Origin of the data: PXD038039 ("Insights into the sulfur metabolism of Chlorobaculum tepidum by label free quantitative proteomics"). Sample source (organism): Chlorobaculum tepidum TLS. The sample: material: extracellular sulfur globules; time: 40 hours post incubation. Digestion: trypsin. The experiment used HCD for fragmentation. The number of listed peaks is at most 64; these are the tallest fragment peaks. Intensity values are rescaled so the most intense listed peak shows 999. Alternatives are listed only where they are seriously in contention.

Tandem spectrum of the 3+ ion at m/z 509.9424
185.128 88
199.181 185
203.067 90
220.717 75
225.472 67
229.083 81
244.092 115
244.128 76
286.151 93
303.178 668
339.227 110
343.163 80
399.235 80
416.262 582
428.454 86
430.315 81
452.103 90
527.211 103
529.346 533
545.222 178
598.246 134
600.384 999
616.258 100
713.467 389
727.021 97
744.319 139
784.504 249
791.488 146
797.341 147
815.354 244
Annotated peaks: 303.178 [y3 +GAR], 416.262 [y4 +L], 529.346 [y5 +L], 600.384 [y6 +A], 713.467 [y7 +L], 784.504 [y8 +A], 203.067 [b2 +SD], 545.222 [b6], 616.258 [b7 +A], 744.319 [b8 +Q], 815.354 [b9 +A], 286.151 [y3-NH3], 399.235 [y4-NH3], 527.211 [b6-H2O], 598.246 [b7-H2O], 797.341 [b9-H2O], 185.128 [internal AL], 244.092 [internal GEG], 343.163 [internal GEGV]
Possible identities:
1. SDGEGVAQALALLGAR (confident, 99%)
PTMs: none
Calculated monoisotopic mass: 1526.8053 Da
Mass error: +0.1 ppm
Explained intensity: 82%
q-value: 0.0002
From protein: magnesium chelatase (bchH-1, Q8KB39)
Protein positions: 935-950
Protein's organism: Chlorobaculum tepidum
Residues the ladder does not order: S1-D2, G3-V6, G14-R16